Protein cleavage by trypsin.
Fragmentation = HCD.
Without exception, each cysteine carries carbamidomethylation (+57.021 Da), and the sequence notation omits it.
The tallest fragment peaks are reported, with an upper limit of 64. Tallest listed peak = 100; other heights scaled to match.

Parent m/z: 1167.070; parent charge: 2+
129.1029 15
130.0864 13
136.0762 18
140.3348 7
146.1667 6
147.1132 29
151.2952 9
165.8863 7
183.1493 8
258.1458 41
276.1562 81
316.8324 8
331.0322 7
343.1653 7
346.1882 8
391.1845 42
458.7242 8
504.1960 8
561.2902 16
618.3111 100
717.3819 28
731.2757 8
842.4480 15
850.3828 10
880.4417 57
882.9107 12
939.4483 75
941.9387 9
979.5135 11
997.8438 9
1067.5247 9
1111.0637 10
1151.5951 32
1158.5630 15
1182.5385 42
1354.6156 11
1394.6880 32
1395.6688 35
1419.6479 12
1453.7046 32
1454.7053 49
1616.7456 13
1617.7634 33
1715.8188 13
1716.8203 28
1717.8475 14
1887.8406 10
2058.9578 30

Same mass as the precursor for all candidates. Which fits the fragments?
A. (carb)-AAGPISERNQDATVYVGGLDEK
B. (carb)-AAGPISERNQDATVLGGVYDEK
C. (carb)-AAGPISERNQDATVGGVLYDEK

(carb)-AAGPISERNQDATVYVGGLDEK (A).

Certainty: very high
Peak labels: y1-H2O 129.1029; y1-NH3 130.0864; Y immonium 136.0762; y1 147.1132; y2-H2O 258.1458; y2 276.1562; y3 391.1845; y5 561.2902; y6 618.3111; y7 717.3819; y8 880.4417; y9 979.5135; b10 1067.5247; y11 1151.5951; p-NH3^2+ 1158.5630; b11 1182.5385; b13 1354.6156; y13 1394.6880; b14 1453.7046; b14 M+1 1454.7053; b15 1616.7456; b16 1715.8188